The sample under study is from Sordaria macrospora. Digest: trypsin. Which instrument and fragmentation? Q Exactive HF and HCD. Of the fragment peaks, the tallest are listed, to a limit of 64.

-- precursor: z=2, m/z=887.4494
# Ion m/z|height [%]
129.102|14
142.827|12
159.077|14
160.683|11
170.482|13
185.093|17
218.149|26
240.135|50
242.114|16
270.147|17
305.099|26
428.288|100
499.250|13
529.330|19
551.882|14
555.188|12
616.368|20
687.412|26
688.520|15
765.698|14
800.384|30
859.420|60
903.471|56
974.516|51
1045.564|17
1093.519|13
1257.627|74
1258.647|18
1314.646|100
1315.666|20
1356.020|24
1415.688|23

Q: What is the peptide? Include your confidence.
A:
1) ASVTTGPDAASEASTPIAK | confident, 99%

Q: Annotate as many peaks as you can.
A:
- 218.15: y2
- 428.29: y4
- 529.33: y5
- 616.37: y6
- 687.41: y7
- 903.47: y9
- 974.52: y10
- 1045.56: y11
- 1257.63: y13
- 1314.65: y14
- 1415.69: y15
- 159.08: b2
- 800.38: b9
- 129.10: y1-H2O
- 240.14: b3-H2O
- 499.25: b6-H2O

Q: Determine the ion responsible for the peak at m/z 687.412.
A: The identity of the m/z 687.412 peak is y7: the last 7 residues (ASTPIAK), charge 1+.

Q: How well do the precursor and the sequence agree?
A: theoretical_mz=887.4469; error=+2.8 ppm.